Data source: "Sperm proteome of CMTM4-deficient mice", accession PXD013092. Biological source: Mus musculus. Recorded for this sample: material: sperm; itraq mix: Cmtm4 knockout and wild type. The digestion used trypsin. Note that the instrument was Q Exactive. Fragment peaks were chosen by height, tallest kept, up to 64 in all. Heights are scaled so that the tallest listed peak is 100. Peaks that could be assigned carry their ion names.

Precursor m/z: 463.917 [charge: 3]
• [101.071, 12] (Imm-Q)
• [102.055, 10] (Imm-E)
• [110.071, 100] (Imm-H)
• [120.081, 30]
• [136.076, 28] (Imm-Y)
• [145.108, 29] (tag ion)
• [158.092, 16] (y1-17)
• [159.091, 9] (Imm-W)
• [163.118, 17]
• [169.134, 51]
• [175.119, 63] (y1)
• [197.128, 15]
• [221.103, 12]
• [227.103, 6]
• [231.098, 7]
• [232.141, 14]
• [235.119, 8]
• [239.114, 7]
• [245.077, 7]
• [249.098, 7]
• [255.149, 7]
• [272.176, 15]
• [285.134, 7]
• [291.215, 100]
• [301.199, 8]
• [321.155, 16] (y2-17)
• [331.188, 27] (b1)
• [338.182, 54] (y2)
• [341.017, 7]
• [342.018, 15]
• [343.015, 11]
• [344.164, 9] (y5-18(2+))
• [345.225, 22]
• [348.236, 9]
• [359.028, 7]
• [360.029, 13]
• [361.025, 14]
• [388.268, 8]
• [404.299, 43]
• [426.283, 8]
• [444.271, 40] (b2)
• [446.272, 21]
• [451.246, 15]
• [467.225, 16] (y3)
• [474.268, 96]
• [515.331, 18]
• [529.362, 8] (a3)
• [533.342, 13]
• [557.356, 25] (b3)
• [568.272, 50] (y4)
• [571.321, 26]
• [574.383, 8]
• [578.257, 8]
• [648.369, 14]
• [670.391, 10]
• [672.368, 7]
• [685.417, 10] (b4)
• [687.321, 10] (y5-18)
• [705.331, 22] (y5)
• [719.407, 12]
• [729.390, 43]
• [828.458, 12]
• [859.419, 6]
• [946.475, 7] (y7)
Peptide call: [iTRAQ4plex]-WLLQHTEYR (prob. 99%)
Elemental formula: C62[13C]3H96N17[15N]O16
Calculated monoisotopic mass: 1388.7323 Da
Backbone bonds with an ion: 8 of 8
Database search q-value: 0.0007
Observed mass: 1388.729 Da
Residues the ladder does not order: none